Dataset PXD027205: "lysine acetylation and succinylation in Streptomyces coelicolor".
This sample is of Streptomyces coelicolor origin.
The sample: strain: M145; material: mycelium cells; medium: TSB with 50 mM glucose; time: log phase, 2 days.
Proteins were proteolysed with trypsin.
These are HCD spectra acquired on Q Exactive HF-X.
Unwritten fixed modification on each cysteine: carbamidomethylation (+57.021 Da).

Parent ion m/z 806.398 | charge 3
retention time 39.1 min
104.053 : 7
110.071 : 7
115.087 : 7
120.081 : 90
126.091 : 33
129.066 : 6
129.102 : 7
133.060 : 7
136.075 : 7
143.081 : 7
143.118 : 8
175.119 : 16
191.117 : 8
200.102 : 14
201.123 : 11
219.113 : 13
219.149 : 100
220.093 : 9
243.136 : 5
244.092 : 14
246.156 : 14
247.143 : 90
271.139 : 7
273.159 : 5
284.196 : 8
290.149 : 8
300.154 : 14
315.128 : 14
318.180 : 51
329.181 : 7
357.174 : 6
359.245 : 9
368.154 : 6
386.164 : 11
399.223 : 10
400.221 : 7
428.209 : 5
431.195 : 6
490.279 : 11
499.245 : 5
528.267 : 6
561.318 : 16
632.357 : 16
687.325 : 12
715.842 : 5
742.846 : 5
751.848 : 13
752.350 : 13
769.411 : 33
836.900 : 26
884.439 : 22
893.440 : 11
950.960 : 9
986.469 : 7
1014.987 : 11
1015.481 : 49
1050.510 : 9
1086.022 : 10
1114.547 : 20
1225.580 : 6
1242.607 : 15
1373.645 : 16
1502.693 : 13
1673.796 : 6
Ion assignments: 175.119 -> y1+ +R | 246.156 -> y2+ +A | 359.245 -> y3+ +I | 490.279 -> y4+ +M | 561.318 -> y5+ +A | 632.357 -> y6+ +A | 769.411 -> y7+ +H | 884.439 -> y8+ +D | 1015.481 -> y9+ +M | 1114.547 -> y10+ +V | 1242.607 -> y11+ +Q | 1373.645 -> y12+ +M | 687.325 -> y12++ | 1502.693 -> y13+ +E | 751.848 -> y13++ | 836.900 -> y14++ +K[Acetyl] | 893.440 -> y15++ +I | 950.960 -> y16++ +D | 986.469 -> y17++ +A | 1014.987 -> y18++ +G | 1050.510 -> y19++ +A | 1086.022 -> y20++ +A | 247.143 -> b2+ +VF | 318.180 -> b3+ +A | 1225.580 -> y11-NH3+ | 742.846 -> y13-H2O++ | 219.149 -> a2+ | 115.087 -> int AA-CO | 129.066 -> int AG | 143.081 -> int AA | 191.117 -> int FA-CO | 200.102 -> int AAG | 219.113 -> int FA | 244.092 -> int GAD | 271.139 -> int AAGA | 284.196 -> int IK[Acetyl] | 290.149 -> int FAA | 300.154 -> int K[Acetyl]E | 315.128 -> int AGAD | 357.174 -> int GADI | 399.223 -> int DIK[Acetyl] | 431.195 -> int K[Acetyl]EM | 528.267 -> int DIK[Acetyl]E | 104.053 -> imm M | 110.071 -> imm H | 120.081 -> imm F | 126.091 -> imm K(ac)-NH3 | 143.118 -> imm K(ac) | 752.350 -> y13++ 13C
Proposed sequence: VFAAGADIK[Acetyl]EMQVMDHAAMIAR 0.99
Modified residues: acetylation on K9 | Intensity explained: 90% | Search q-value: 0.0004 | Measured neutral mass: 2416.172 Da | Order taken from the database: V1-F2